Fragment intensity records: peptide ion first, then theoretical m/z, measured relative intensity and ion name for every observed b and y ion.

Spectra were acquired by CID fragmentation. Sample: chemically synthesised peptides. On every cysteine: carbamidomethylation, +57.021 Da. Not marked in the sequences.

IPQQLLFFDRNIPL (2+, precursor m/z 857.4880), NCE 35
743.41, 1000 <b12^2>
1485.82, 850 <b12>
686.87, 760 <b11^2>
800.95, 190 <y13^2>
1021.55, 190 <y8>
1134.63, 150 <y9>
874.48, 140 <y7>
727.41, 100 <y6>
791.94, 100 <b13^2>
1372.74, 100 <b11>
612.38, 80 <y5>
580.35, 70 <b5>
1102.59, 70 <b9>
693.43, 60 <b6>
467.26, 50 <b4>
1247.71, 50 <y10>
629.85, 40 <b10^2>
840.50, 40 <b7>
1258.69, 40 <b10>
987.57, 30 <b8>
1375.77, 30 <y11>
1503.83, 20 <y12>
688.39, 10 <y11^2>
752.42, 10 <y12^2>

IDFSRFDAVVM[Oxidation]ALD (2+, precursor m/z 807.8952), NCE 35
684.83, 1000 <b12^2>
741.38, 520 <b13^2>
1051.52, 450 <b9>
1150.59, 360 <b10>
564.27, 210 <y5>
649.32, 160 <b11^2>
465.20, 110 <y4>
751.35, 110 <y13^2>
952.45, 100 <b8>
1297.62, 100 <b11>
881.42, 80 <b7>
1368.66, 70 <b12>
318.17, 60 <y3>
619.32, 60 <b5>
663.34, 60 <y6>
734.38, 60 <y7>
766.39, 40 <b6>
693.84, 30 <y12^2>
996.47, 30 <y9>
247.13, 20 <y2>
575.80, 20 <b10^2>
620.31, 20 <y11^2>
1152.57, 10 <y10>
1239.60, 10 <y11>

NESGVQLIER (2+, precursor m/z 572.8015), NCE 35
901.51, 1000 <y8>
658.39, 440 <y5>
814.48, 410 <y7>
244.09, 270 <b2>
304.16, 190 <y2>
487.21, 170 <b5>
530.33, 170 <y4>
417.25, 160 <y3>
841.44, 110 <b8>
757.46, 90 <y6>
331.12, 70 <b3>
728.36, 70 <b7>
615.27, 50 <b6>
970.48, 50 <b9>
515.78, 40 <y9^2>
175.12, 30 <y1>
451.26, 30 <y8^2>
388.15, 20 <b4>

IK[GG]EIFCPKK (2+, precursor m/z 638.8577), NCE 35
921.49, 1000 <y7>
582.32, 740 <y8^2>
792.44, 340 <y6>
905.45, 320 <b6>
679.36, 250 <y5>
372.26, 240 <y3>
485.27, 180 <b3>
532.29, 180 <y4>
745.42, 130 <b5>
356.23, 110 <b2>
598.36, 110 <b4>
1130.60, 100 <b8>
373.22, 30 <b5^2>
565.80, 30 <b8^2>
275.21, 20 <y2>
1002.51, 20 <b7>
1163.62, 20 <y8>
453.23, 10 <b6^2>

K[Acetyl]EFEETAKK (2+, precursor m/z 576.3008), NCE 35
852.45, 1000 <y7>
447.29, 330 <y4>
705.38, 270 <y6>
300.16, 250 <b2>
981.49, 130 <y8>
877.39, 90 <b7>
275.21, 50 <y2>
346.24, 50 <y3>
1005.49, 50 <b8>
806.36, 30 <b6>
426.73, 10 <y7^2>

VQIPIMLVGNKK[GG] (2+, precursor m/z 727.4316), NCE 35
1113.64, 1000 <y9>
613.87, 560 <y10^2>
557.33, 380 <y9^2>
341.22, 260 <b3>
560.32, 190 <y4>
228.13, 180 <b2>
659.38, 170 <y5>
677.90, 170 <y11^2>
682.40, 170 <b6>
903.51, 140 <y7>
894.55, 120 <b8>
1226.73, 110 <y10>
795.48, 100 <b7>
551.36, 80 <b5>
597.36, 80 <b11^2>
772.47, 80 <y6>
951.57, 80 <b9>
503.29, 70 <y3>
1016.59, 70 <y8>
261.16, 50 <y1>
389.25, 50 <y2>
1193.71, 50 <b11>
438.27, 30 <b4>
452.26, 30 <y7^2>
386.74, 20 <y6^2>

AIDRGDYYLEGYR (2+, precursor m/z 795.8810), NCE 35
646.31, 1000 <y10^2>
963.46, 950 <y7>
628.30, 730 <b6>
1196.56, 490 <b10>
395.20, 360 <y3>
1135.51, 290 <y9>
637.33, 170 <y5>
954.43, 140 <b8>
1067.52, 140 <b9>
1253.58, 100 <b11>
1416.64, 100 <b12>
800.39, 80 <y6>
456.26, 70 <b4>
524.25, 70 <y4>
1078.48, 70 <y8>
703.82, 60 <y11^2>
396.19, 50 <b7^2>
300.16, 20 <b3>
513.28, 20 <b5>
760.36, 20 <y12^2>
338.18, 10 <y2>

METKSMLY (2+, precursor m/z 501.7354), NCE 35
742.38, 1000 <y6>
821.39, 920 <b7>
182.08, 470 <y1>
261.09, 370 <b2>
411.20, 280 <b7^2>
871.42, 250 <y7>
708.31, 130 <b6>
295.17, 110 <y2>
641.33, 80 <y5>
362.14, 60 <b3>
321.17, 20 <y5^2>
354.66, 20 <b6^2>
371.69, 20 <y6^2>
436.22, 20 <y7^2>
490.23, 20 <b4>
577.27, 20 <b5>
245.62, 10 <b4^2>
426.21, 10 <y3>
513.24, 10 <y4>

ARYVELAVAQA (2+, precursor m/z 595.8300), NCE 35
551.31, 1000 <b10^2>
902.51, 770 <b8>
487.28, 540 <b9^2>
451.76, 430 <b8^2>
973.55, 340 <b9>
803.44, 330 <b7>
289.15, 170 <y3>
732.40, 150 <b6>
560.31, 140 <y10^2>
572.34, 130 <y6>
388.22, 100 <y4>
218.11, 90 <y2>
459.26, 90 <y5>
619.32, 70 <b5>
490.28, 60 <b4>
402.22, 50 <b7^2>
701.38, 40 <y7>
366.71, 20 <b6^2>
963.51, 20 <y9>
228.15, 10 <b2>
800.45, 10 <y8>

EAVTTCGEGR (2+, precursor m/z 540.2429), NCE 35
780.33, 1000 <y7>
679.28, 933 <y6>
578.24, 920 <y5>
418.20, 533 <y4>
440.20, 520 <y8^2>
390.67, 427 <y7^2>
502.25, 347 <b5>
232.14, 253 <y2>
662.28, 253 <b6>
475.72, 187 <y9^2>
879.40, 187 <y8>
300.16, 173 <b3>
201.09, 133 <b2>
401.20, 120 <b4>
361.18, 93 <y3>
175.12, 53 <y1>
340.15, 53 <y6^2>
719.30, 53 <b7>
950.44, 53 <y9>
848.35, 40 <b8>
905.37, 27 <b9>
289.62, 13 <y5^2>

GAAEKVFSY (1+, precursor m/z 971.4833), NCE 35
556.31, 1000 <b6>
703.38, 980 <b7>
790.41, 830 <b8>
772.39, 280 <y6>
457.24, 170 <b5>
643.34, 160 <y5>
329.15, 120 <b4>
843.42, 80 <y7>
416.18, 10 <y3>

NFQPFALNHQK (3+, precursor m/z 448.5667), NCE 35
477.76, 1000 <y8^2>
541.79, 837 <y9^2>
262.12, 279 <b2>
615.32, 209 <y10^2>
390.18, 140 <b3>
355.70, 93 <y6^2>
429.24, 47 <y7^2>
526.27, 47 <y4>

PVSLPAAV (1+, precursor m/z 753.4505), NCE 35
357.21, 1000 <y4>
636.37, 600 <b7>
397.24, 200 <b4>
470.30, 110 <y5>
565.33, 100 <b6>
557.33, 90 <y6>
284.16, 70 <b3>
494.30, 60 <b5>

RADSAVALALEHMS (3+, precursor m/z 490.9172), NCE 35
428.24, 1000 <b9^2>
683.35, 920 <b13^2>
392.72, 480 <b8^2>
616.28, 360 <y5>
617.83, 340 <b12^2>
503.19, 280 <y4>
687.31, 250 <y6>
671.35, 210 <b7>
336.18, 150 <b7^2>
549.30, 140 <b11^2>
855.47, 130 <b9>
600.31, 100 <b6>
374.15, 80 <y3>
400.70, 70 <y7^2>
237.09, 60 <y2>
784.43, 60 <b8>
501.24, 50 <b5>
344.16, 40 <y6^2>
436.22, 40 <y8^2>
800.40, 30 <y7>
300.66, 20 <b6^2>
308.64, 20 <y5^2>
430.20, 20 <b4>
871.43, 20 <y8>